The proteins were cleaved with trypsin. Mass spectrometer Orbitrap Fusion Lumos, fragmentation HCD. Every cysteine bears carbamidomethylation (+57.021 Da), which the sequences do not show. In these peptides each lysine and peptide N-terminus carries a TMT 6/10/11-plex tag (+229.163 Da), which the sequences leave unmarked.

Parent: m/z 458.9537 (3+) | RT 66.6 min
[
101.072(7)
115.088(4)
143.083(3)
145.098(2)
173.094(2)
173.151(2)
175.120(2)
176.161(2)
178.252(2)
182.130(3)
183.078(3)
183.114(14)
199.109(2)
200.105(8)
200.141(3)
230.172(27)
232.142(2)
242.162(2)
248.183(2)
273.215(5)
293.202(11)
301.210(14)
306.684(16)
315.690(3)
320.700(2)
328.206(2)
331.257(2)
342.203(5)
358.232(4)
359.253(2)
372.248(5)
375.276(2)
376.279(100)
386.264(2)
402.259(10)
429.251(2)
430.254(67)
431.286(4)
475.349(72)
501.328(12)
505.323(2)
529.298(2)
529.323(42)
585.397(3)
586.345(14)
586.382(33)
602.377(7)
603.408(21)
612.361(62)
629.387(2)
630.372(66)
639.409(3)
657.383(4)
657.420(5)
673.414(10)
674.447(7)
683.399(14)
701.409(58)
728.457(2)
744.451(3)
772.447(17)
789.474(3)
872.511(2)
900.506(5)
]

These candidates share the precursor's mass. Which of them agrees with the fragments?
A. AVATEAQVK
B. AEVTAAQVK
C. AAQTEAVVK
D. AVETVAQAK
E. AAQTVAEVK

AEVTAAQVK, choice B. Count of matched b and y ions: 8 for A, 11 for B, 5 for C, 4 for D and 5 for E.

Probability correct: 99%
Ion assignments: {"y1": 376.279, "y2": 475.349, "y3": 603.408, "y4": 674.447, "b1": 301.210, "b2": 430.254, "b3": 529.323, "b4": 630.372, "b5": 701.409, "b6": 772.447, "b7": 900.506, "y1-NH3": 359.253, "y3-H2O": 585.397, "y3-NH3": 586.382, "y4-NH3": 657.420, "y5-NH3": 728.457, "b4-H2O": 612.361, "b5-H2O": 683.399, "a1": 273.215, "a2": 402.259, "a3": 501.328, "a4": 602.377, "a5": 673.414, "a6": 744.451, "a7": 872.511, "int(AA-CO)": 115.088, "int(AA)": 143.083, "int(TA-CO)": 145.098, "int(TA)": 173.094, "int(AQ)": 200.105, "imm(Q)": 101.072, "tag ion": 230.172}